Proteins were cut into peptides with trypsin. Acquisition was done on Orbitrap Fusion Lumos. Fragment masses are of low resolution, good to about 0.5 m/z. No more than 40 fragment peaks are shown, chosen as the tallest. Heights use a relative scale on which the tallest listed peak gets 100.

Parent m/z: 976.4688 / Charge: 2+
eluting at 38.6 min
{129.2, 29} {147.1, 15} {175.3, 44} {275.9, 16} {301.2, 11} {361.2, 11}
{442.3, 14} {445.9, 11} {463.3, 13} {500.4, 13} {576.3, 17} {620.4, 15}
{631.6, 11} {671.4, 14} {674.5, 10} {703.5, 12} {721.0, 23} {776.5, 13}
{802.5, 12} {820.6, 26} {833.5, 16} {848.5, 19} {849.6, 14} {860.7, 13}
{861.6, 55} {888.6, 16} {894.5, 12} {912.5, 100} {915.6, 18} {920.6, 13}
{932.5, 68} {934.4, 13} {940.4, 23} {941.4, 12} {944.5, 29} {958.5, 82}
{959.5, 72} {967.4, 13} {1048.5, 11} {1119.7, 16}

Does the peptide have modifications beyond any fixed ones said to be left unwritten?
Yes. Modification(s): oxidation on M3.

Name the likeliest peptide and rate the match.
KLM[Oxidation]DDTIAQAQTSGEAEK
Assignment confidence: firm, 99%

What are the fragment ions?
129.2 y1-H2O, 147.1 y1, 361.2 a3, 620.4 y6, 703.5 b6-NH3 or y7-H2O, 833.5 b7, 912.5 y17^2, 920.6 y9, 967.4 precursor-H2O^2, 1048.5 y10, 1119.7 y11

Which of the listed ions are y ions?
y1, y6, y9, y10, y11 and y17.